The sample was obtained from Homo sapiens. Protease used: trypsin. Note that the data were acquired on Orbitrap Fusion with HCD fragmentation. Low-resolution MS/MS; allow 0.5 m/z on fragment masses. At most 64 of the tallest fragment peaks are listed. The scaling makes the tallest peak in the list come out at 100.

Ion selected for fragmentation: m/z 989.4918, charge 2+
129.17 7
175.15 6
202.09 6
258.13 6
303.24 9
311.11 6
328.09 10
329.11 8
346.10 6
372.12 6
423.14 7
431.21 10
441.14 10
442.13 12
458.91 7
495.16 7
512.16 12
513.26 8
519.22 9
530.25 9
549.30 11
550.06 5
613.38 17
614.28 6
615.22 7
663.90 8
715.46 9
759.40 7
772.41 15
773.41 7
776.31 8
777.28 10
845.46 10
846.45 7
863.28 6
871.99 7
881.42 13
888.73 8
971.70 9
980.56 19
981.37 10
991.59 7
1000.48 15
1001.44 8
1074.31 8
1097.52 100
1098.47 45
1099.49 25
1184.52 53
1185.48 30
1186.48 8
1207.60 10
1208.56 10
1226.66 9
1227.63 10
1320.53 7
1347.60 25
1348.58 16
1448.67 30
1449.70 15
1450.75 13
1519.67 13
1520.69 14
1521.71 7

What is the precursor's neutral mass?
1976.969 Da, the result of (m/z minus 1.00728) times 2.

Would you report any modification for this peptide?
No.

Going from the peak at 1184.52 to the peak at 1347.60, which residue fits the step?
The interval measures 163.08 and matches tyrosine (Y), residue mass 163.06.

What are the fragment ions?
303.24	y2
519.22	y4
715.46	y6
772.41	y7
1000.48	y9
1097.52	y10
549.30	y10(2+)
1184.52	y11
1347.60	y12
1448.67	y13
1519.67	y14
845.46	y16(2+)
202.09	b2
346.10	b4
530.25	b6
881.42	b9
129.17	y1-H2O
328.09	b4-H2O
441.14	b5-H2O
442.13	b5-NH3
512.16	b6-H2O
613.38	b7-H2O
776.31	b8-H2O
777.28	b8-NH3
863.28	b9-H2O
431.21	a5
980.56	parent-H2O(2+)
773.41	y7 iso1
1001.44	y9 iso1
1098.47	y10 iso1
1185.48	y11 iso1
1348.58	y12 iso1
1449.70	y13 iso1
1520.69	y14 iso1

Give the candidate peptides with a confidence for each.
SNSGLATYSPPMGPVSERK
How sure: 99%

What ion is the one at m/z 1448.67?
At m/z 1448.67 the ion is y13, which denotes the last 13 residues (TYSPPMGPVSERK), charge 1+.

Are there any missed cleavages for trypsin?
1 missed: after R18.